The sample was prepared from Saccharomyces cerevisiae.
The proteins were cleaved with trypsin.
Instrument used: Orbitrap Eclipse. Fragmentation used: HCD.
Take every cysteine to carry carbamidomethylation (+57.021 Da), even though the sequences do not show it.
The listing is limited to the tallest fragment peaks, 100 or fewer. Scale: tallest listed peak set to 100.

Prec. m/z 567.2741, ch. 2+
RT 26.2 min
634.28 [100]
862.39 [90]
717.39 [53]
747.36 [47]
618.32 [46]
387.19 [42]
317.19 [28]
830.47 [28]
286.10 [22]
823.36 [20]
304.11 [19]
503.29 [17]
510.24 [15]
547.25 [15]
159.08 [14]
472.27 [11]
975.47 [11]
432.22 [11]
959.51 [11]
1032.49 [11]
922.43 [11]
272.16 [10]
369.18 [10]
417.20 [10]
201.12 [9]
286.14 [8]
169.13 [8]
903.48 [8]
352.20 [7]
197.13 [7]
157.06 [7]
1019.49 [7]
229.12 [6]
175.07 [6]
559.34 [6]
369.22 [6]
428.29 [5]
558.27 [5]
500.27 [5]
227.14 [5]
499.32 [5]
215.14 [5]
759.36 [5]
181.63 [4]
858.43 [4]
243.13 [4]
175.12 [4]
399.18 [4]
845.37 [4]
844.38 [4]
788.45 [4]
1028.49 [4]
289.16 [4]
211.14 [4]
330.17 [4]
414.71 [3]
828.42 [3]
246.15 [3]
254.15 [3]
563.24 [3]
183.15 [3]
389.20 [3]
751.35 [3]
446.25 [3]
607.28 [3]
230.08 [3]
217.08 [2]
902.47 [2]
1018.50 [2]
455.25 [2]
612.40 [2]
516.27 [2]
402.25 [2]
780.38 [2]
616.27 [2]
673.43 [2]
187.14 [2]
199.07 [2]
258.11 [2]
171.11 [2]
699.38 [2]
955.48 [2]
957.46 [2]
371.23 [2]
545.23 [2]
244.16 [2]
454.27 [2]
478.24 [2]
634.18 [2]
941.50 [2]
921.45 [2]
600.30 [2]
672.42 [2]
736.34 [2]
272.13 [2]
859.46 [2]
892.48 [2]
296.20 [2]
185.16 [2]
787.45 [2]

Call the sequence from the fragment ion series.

With m/z 567.2741 and charge 2+, the precursor has a neutral mass of 1132.534 Da.

From a start of water plus a proton (19.018), the y ions read from the C-terminal end:
y2 246.15: +227.13 = a gap consistent with A + R, or L/I + N, or Q + V
y3 317.19: +71.04 = A
y4 432.22: +115.03 = D
y5 547.25: +115.03 = D
y6 634.28: +87.03 = S
y7 747.36: +113.08 = L/I
y8 862.39: +115.03 = D
y9 975.47: +113.08 = L/I
y10 1032.49: +57.02 = G
MH+ - last y ion: 101.05 = T

b series, reading in from the N-terminus, initial value a proton (1.007):
b2 159.08: +158.07 = a gap consistent with A + S, or G + T
b3 272.16: +113.08 = L/I
b4 387.19: +115.03 = D
b5 500.27: +113.08 = L/I

What the steps support is TGLDLSDDA[227.13 Da]; they leave the rest open. Mass does not tell L from I, so L stands for either.

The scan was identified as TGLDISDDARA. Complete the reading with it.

Gap 227.13 -> RA (227.138)
Calculated mass 1132.536 Da; observed 1132.534 Da.

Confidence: 99%
Assigned peaks:
m/z 159.08: b_2
m/z 171.11: internal GL
m/z 201.12: internal IS
m/z 229.12: internal LD
m/z 244.16: a_3
m/z 246.15: y_2
m/z 254.15: b_3-H2O
m/z 272.16: b_3
m/z 286.14: internal GLD
m/z 317.19: y_3
m/z 369.18: b_4-H2O
m/z 387.19: b_4
m/z 432.22: y_4
m/z 472.27: a_5
m/z 500.27: b_5
m/z 547.25: y_5
m/z 558.27: p-H2O++
m/z 616.27: y_6-H2O
m/z 634.28: y_6
m/z 747.36: y_7
m/z 844.38: y_8-H2O
m/z 862.39: y_8
m/z 957.46: y_9-H2O
m/z 975.47: y_9
m/z 1032.49: y_10